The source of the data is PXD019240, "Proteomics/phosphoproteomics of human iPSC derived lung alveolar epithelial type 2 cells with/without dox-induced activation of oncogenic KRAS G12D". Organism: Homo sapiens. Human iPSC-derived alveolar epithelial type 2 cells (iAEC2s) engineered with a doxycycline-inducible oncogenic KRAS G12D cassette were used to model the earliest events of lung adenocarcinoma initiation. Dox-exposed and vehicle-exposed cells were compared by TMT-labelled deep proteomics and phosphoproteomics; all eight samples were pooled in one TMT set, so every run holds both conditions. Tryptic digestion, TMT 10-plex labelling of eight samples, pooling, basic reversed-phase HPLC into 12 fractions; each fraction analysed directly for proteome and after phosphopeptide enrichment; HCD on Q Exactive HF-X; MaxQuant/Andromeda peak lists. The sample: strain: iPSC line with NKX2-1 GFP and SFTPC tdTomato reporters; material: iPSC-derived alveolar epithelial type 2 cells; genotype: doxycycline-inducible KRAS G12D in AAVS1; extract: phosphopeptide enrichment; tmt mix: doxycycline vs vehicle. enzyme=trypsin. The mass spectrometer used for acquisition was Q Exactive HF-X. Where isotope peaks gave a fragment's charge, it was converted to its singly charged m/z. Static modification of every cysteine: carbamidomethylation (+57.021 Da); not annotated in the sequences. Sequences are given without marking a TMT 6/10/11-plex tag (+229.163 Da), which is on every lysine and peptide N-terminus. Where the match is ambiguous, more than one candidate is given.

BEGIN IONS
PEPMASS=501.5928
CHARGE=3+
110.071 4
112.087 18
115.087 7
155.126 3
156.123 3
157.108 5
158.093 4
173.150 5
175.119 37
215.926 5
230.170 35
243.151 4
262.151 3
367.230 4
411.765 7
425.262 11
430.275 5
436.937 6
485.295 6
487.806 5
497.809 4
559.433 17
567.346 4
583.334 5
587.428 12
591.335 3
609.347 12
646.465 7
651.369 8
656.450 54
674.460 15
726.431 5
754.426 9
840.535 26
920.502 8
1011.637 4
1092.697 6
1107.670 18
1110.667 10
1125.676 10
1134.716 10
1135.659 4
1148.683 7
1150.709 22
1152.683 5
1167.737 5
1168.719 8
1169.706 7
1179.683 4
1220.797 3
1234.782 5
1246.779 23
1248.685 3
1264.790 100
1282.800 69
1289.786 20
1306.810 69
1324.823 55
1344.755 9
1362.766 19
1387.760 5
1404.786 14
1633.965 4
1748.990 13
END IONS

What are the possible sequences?
* KS(ph)PS(ph)PGRR | 98%

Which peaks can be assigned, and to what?
112.087 -> R-NH3 immonium | 157.108 -> y1-H2O | 158.093 -> y1-NH3 | 175.119 -> y1 | 230.170 -> cleaved tag | 243.151 -> y4++ | 485.295 -> y4 | 559.433 -> a1 | 587.428 -> b1 | 651.369 -> y6-H3PO4 | 656.450 -> b2-H3PO4 | 726.431 -> a2 | 754.426 -> b2 | 920.502 -> b4-H3PO4

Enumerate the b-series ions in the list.
b1 and b2.

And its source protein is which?
Pre-mRNA-splicing factor CWC22 homolog (CWC22, Q9HCG8), residues 90 to 97.

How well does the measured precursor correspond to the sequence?
m/z calculated: 501.5931. Resulting error: -0.5 ppm.